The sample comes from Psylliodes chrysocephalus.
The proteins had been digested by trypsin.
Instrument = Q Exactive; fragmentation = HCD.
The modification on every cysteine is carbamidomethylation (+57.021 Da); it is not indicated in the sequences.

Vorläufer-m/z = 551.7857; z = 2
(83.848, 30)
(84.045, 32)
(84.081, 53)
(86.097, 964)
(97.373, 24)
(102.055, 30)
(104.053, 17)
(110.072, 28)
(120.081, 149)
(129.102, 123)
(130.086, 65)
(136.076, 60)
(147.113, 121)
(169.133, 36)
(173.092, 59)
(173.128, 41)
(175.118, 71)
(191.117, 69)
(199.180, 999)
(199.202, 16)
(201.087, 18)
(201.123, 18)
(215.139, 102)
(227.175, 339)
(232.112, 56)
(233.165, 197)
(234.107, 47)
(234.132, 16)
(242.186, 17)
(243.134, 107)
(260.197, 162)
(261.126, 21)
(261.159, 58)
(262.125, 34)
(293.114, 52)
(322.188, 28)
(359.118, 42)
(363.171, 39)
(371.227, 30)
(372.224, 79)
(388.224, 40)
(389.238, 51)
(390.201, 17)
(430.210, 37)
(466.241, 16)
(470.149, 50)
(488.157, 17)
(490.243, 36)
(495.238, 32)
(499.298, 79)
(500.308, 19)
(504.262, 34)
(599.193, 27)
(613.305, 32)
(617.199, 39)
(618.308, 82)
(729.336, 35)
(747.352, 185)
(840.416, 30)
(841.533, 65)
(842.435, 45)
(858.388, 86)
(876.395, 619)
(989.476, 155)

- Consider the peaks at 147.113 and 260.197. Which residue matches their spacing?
  Peak-to-peak difference 113.084; matches leucine or isoleucine (L/I), residue mass 113.084.

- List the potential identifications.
  1. LLEENDELK: near certain

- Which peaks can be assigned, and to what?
  199.18 a_2; 86.10 imm. L/I; 876.40 y_7; 227.18 b_2; 747.35 y_6; 260.20 y_2; 989.48 y_8; 129.10 y_1-H2O; 147.11 y_1; 243.13 int. LE; 215.14 int. LE-CO; 858.39 y_7-H2O; 618.31 y_5; 130.09 y_1-NH3; 84.08 imm. K-NH3; 389.24 y_3; 359.12 int. END; 729.34 y_6-H2O; 504.26 y_4; 495.24 y_8 2+; 84.05 imm. E-H2O; 371.23 y_3-H2O; 102.06 imm. E; 242.19 y_2-H2O